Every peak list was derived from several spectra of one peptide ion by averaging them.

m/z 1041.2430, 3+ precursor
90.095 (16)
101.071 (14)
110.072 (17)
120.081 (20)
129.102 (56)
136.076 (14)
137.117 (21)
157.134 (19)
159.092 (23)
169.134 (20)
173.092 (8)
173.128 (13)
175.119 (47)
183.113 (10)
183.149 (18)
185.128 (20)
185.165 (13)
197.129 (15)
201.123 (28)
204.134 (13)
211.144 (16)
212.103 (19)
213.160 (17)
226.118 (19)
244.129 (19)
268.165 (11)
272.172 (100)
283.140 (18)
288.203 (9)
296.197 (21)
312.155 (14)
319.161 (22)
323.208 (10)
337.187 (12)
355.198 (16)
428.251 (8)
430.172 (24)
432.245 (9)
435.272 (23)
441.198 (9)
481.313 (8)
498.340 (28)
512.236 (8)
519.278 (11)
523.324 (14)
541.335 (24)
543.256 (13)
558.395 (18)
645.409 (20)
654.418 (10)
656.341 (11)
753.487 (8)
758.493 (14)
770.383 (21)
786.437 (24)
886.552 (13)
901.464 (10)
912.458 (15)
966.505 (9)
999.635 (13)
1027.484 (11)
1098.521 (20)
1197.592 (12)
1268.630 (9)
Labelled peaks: 175.119 -> y1+ +R, 288.203 -> y2+ +L, 498.340 -> y4+ +PL, 645.409 -> y5+ +F, 323.208 -> y5++, 758.493 -> y6+ +L, 886.552 -> y7+ +Q, 999.635 -> y8+ +I, 185.128 -> b2+ +AL, 428.251 -> b4+ +DK, 541.335 -> b5+ +L, 654.418 -> b6+ +I, 753.487 -> b7+ +V, 481.313 -> y4-NH3+, 523.324 -> b5-H2O+, 157.134 -> a2+, 283.140 -> int(PNA), 101.071 -> imm(Q), 120.081 -> imm(F)
Candidates, best first:
1) ALDKLIVKPNAVN[+0.9840]GELSEDDIQLFPLLR (75%)
2) ALDKLIVKPN[+0.9840]AVNGELSEDDIQLFPLLR (10%)
The peaks do not settle the modification site.
Protein: Glutaredoxin 2 (grxB, P0AC59)
Position in protein: 153-180
Taxon: Escherichia coli

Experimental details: Species of origin: Escherichia coli. Peptide fragmentation: HCD.